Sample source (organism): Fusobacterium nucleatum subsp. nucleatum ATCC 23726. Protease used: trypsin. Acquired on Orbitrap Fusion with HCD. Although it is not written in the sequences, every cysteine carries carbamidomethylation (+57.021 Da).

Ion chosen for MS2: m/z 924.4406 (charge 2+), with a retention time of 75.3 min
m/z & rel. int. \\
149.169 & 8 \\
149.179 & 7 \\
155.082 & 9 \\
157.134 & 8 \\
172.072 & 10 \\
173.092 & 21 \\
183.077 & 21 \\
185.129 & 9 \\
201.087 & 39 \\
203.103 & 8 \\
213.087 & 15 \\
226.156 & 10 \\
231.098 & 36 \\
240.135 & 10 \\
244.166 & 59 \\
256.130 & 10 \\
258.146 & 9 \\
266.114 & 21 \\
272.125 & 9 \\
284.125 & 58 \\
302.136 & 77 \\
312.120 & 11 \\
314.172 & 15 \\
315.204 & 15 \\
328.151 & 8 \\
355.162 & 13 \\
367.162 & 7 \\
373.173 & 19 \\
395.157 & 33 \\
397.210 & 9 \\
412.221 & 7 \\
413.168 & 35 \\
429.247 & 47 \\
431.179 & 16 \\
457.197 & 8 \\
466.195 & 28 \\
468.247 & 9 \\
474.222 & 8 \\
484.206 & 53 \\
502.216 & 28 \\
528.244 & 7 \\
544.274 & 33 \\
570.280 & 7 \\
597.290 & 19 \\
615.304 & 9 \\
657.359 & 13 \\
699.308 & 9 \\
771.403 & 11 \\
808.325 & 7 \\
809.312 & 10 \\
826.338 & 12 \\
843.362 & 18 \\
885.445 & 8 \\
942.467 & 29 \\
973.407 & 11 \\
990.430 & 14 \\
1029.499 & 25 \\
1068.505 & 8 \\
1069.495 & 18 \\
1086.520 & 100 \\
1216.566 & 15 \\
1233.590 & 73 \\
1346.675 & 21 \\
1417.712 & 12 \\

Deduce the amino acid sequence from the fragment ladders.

The precursor sits at m/z 924.4406 with charge 2+, so the neutral mass is 1846.867 Da.

y series, read from the C-terminus, starting from water plus a proton (19.018):
y2 244.166: +225.148 = a gap that may be K + P (this step gives no order)
y3 315.204: +71.038 = A
y4 429.247: +114.043 = N
y5 544.274: +115.027 = D
y6 657.359: +113.085 = L/I
y7 771.403: +114.044 = N
y8 885.445: +114.042 = N
y9 942.467: +57.022 = G
y10 1029.499: +87.032 = S
y11 1086.520: +57.021 = G
y12 1233.590: +147.070 = F
y13 1346.675: +113.085 = L/I
y14 1417.712: +71.037 = A
Remaining mass between the last y ion and MH+: 430.16 = an unassigned stretch

Take a proton (1.007) as the start and read the b series from the N-terminus:
b2 201.087: +200.080 = a gap that may be A + E (this step gives no order)
b3 302.136: +101.049 = T
b4 431.179: +129.043 = E
b5 502.216: +71.037 = A
b6 615.304: +113.088 = L/I

The steps fix [200.080 Da]TEALFGSGNNLDNA[225.148 Da], where a mass stands for residues that they leave open. Mass does not tell L from I, so L stands for either.

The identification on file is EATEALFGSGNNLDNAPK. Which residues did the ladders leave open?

200.080 = EA (calculated 200.080)
225.148 = PK (calculated 225.148)
Peptide mass: 1846.870 Da (calculated).

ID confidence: firm, 99%
Identified fragments: [(157.134, "internal AL-CO"), (172.072, "internal GN"), (173.092, "a2+"), (183.077, "b2-H2O+"), (185.129, "internal AL"), (201.087, "b2+"), (203.103, "internal TE-CO"), (213.087, "internal TE-H2O"), (226.156, "y2-H2O+"), (231.098, "internal TE"), (244.166, "y2+"), (284.125, "b3-H2O+"), (302.136, "b3+"), (314.172, "internal EAL"), (315.204, "y3+"), (373.173, "internal ATEA"), (412.221, "y4-NH3+"), (413.168, "b4-H2O+"), (429.247, "y4+"), (431.179, "b4+"), (474.222, "a5+"), (484.206, "b5-H2O+"), (502.216, "b5+"), (544.274, "y5+"), (597.290, "b6-H2O+"), (615.304, "b6+"), (657.359, "y6+"), (771.403, "y7+"), (885.445, "y8+"), (942.467, "y9+"), (1029.499, "y10+"), (1068.505, "y11-H2O+"), (1069.495, "y11-NH3+"), (1086.520, "y11+"), (1216.566, "y12-NH3+"), (1233.590, "y12+"), (1346.675, "y13+"), (1417.712, "y14+")]